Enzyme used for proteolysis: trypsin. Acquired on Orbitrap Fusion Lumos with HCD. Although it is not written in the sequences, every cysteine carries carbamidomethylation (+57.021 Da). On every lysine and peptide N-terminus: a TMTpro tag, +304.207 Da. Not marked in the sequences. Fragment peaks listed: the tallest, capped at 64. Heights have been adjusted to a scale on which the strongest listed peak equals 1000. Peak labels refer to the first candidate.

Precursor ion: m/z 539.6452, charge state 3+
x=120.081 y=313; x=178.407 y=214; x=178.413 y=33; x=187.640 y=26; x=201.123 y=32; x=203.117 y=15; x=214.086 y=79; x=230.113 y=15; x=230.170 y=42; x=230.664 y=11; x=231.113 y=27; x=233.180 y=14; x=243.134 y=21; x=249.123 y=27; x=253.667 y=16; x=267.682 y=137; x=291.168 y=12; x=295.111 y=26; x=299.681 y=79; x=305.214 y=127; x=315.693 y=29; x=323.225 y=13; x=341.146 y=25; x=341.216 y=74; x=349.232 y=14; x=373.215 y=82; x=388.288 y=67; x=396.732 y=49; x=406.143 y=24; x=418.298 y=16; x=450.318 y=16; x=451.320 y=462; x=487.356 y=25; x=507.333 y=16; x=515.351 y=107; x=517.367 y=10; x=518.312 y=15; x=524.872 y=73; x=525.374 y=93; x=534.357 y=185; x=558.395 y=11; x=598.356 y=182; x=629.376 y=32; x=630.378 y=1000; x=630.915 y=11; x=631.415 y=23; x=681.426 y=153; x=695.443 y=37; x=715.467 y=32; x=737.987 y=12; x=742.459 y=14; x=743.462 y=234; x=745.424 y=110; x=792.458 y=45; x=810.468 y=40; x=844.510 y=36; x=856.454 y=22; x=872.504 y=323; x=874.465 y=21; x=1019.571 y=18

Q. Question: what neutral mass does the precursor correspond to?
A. Take the m/z, subtract 1.00728, multiply what remains by 3, and you get 1615.914 Da.

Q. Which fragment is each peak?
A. 451.320 [y1 +K], 598.356 [y2 +M[Oxidation]], 299.681 [y2 2+], 745.424 [y3 +F], 373.215 [y3 2+], 874.465 [y4 +E], 515.351 [b2 +PL], 630.378 [b3 +D], 743.462 [b4 +I], 872.504 [b5 +E], 1019.571 [b6 +F], 534.357 [y2-CH4SO], 267.682 [y2-CH4SO 2+], 291.168 [y2-NH3 2+], 681.426 [y3-CH4SO], 341.216 [y3-CH4SO 2+], 810.468 [y4-CH4SO], 856.454 [y4-H2O], 487.356 [a2], 715.467 [a4], 844.510 [a5], 518.312 [precursor-CH4SO 3+], 243.134 [int IE], 295.111 [int FM[Oxidation]], 120.081 [immonium F], 305.214 [intact tag]

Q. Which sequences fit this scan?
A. PLDIEFM[Oxidation]K [0.98]